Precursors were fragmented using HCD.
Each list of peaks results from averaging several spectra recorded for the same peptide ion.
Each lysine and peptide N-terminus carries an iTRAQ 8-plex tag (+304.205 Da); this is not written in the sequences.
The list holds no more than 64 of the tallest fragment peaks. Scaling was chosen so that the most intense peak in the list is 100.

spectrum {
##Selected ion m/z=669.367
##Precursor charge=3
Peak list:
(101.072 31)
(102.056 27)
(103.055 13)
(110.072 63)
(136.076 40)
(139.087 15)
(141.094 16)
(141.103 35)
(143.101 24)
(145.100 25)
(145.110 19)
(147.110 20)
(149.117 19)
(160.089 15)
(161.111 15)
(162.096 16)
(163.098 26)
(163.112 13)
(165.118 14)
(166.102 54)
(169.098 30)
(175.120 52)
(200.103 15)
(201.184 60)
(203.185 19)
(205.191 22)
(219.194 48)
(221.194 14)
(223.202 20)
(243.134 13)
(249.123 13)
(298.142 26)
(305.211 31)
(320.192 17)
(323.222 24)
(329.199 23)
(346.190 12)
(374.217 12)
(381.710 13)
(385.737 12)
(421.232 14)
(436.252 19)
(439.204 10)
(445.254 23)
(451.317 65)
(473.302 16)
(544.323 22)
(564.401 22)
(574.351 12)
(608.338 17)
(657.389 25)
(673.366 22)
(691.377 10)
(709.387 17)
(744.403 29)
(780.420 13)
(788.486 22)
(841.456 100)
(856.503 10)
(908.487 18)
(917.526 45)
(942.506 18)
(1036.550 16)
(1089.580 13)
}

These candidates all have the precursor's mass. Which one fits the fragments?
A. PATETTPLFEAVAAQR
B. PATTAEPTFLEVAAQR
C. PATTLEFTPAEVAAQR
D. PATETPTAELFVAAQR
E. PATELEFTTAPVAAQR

C (PATTLEFTPAEVAAQR).

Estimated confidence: firm
Annotated peaks:
  841.456 y8
  175.120 y1
  917.526 b6
  305.211 whole tag
  101.072 imm. Q
  744.403 y7
  102.056 imm. E
  298.142 int(PAE)
  657.389 b4-H2O
  445.254 y4
  788.486 b5
  673.366 y6
  544.323 y5
  942.506 y9
  473.302 b2
  421.232 y8(2+)
  1089.580 y10
  574.351 b3
  374.217 y3